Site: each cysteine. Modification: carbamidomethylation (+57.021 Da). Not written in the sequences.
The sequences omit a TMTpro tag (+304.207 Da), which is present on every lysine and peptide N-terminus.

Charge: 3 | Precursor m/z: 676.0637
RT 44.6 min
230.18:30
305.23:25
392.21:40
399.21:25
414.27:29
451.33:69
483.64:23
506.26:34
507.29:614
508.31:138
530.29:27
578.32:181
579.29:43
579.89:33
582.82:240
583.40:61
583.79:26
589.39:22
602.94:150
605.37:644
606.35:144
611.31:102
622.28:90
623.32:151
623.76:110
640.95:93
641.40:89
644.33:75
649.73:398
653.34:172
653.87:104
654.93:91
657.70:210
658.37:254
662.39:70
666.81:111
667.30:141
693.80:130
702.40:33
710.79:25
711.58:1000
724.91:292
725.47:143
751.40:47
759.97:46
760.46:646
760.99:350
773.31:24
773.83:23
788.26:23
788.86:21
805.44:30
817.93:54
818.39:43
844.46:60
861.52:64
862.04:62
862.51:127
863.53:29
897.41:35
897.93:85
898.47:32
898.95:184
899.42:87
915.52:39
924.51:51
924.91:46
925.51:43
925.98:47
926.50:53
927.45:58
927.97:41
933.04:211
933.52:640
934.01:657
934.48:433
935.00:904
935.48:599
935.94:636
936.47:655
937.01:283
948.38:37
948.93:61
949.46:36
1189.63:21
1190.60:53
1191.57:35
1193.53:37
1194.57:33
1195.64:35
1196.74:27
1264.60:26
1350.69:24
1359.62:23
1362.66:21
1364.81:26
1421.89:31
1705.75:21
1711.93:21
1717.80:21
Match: SDAPGKGEAPGK 0.99
Formula: C70[13C]21H151N17[15N]6O27; Precursor error: +0.8 ppm; Share of listed intensity explained: 28%; Backbone bonds with an ion: 9 of 11; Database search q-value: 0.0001; Protein: serine-type D-Ala-D-Ala carboxypeptidase (KY5_3489c, A0A291QAI1); Protein's organism: Streptomyces formicae; Measured neutral mass: 2025.169 Da; Residues whose order the peaks leave open: P4-K6
Peaks accounted for:
  392.21 b1
  451.33 y1
  507.29 b2
  578.32 b3
  579.29 b3 M+1
  582.82 b6^2+
  605.37 y3
  606.35 y3 M+1
  611.31 b7^2+
  658.37 y4-18 or b4-17
  666.81 b8-18^2+
  711.58 b9^2+
  724.91 y9^2+
  759.97 b10^2+
  805.44 y5
  817.93 y11^2+
  862.51 y6
  863.53 y6 M+1
  1350.69 b8
  1421.89 b9

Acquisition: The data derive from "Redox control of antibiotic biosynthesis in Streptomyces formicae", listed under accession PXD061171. The sample derives from Streptomyces formicae. Sample details: material: whole-cell biomass; medium: SFM agar; time: 5 days growth. Proteins were proteolysed with trypsin. Spectra from Orbitrap Eclipse, fragmentation method CID. Fragment masses are of low resolution, good to about 0.5 m/z.